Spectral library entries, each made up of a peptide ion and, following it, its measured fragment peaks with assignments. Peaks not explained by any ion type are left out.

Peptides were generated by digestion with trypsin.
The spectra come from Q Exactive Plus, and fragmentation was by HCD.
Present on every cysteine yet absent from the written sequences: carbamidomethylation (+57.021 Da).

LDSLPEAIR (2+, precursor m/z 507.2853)
- 84.045|4% (immonium E-H2O)
- 86.097|100% (immonium L/I)
- 102.055|6% (immonium E)
- 158.091|3% (y1-NH3)
- 175.118|17% (y1)
- 201.123|9% (a2)
- 229.117|8% (b2)
- 293.170|6% (y5++)
- 298.140|10% (b3-H2O)
- 316.150|7% (b3)
- 359.239|5% (y3)
- 585.334|45% (y5)
- 698.416|7% (y6)
- 785.450|10% (y7)
- 900.475|17% (y8)
Est. probability: 0.99

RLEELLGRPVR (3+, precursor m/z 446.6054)
- 102.055|41% (immonium E)
- 175.118|100% (y1)
- 371.237|40% (y3)
- 405.766|36% (y7++)
- 440.927|87% (p-NH3+++)
- 528.276|59% (b4)
- 567.333|54% (y5-NH3)
- 591.349|42% (y10++)
- 641.358|46% (b5)
Est. probability: 0.99

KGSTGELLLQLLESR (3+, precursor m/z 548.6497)
- 175.118|42% (y1)
- 199.179|24% (LL-CO internal)
- 227.174|14% (LL internal)
- 242.148|29% (LQ internal)
- 245.124|12% (y2-NH3)
- 262.150|48% (y2)
- 364.206|14% (y6-H2O++)
- 391.192|34% (y3)
- 504.275|76% (y4)
- 560.265|22% (b6)
- 617.359|79% (y5)
- 655.341|11% (b7-H2O)
- 673.348|71% (b7)
- 727.406|12% (y6-H2O)
- 728.391|33% (y6-NH3)
- 745.416|61% (y6)
- 758.435|11% (a8)
- 786.431|100% (b8)
- 858.497|27% (y7)
- 899.510|25% (b9)
- 1027.571|14% (b10)
Est. probability: 0.99

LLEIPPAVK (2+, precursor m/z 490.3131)
- 70.065|19% (immonium P)
- 72.081|39% (immonium V)
- 84.044|9% (immonium E-H2O)
- 84.081|14% (immonium K-NH3)
- 86.096|100% (immonium L/I)
- 102.055|6% (immonium E)
- 129.102|16% (y1-H2O)
- 130.086|6% (y1-NH3)
- 147.112|12% (y1)
- 199.179|30% (a2)
- 215.137|6% (LE-CO internal)
- 227.174|16% (b2)
- 243.133|5% (LE internal)
- 356.217|5% (b3)
- 365.218|5% (PPAV internal)
- 414.270|5% (y4)
- 511.321|33% (y5)
- 624.403|6% (y6)
- 753.449|7% (y7)
Est. probability: 0.99

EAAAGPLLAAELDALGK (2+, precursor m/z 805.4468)
- 129.102|88% (y1-H2O)
- 130.086|27% (y1-NH3)
- 147.112|59% (y1)
- 155.081|26% (GP internal)
- 173.091|24% (a2)
- 183.149|44% (PL-CO internal)
- 201.086|43% (b2)
- 204.133|37% (y2)
- 211.143|36% (PL internal)
- 226.118|36% (AGP internal)
- 254.112|28% (b3-H2O)
- 272.123|48% (b3)
- 317.217|30% (y3)
- 388.254|45% (y4)
- 503.280|59% (y5)
- 616.367|35% (y6)
- 745.409|26% (y7)
- 816.444|61% (y8)
- 887.479|100% (y9)
- 1000.568|50% (y10)
- 1210.702|44% (y12)
- 1267.725|41% (y13)
Est. probability: 0.99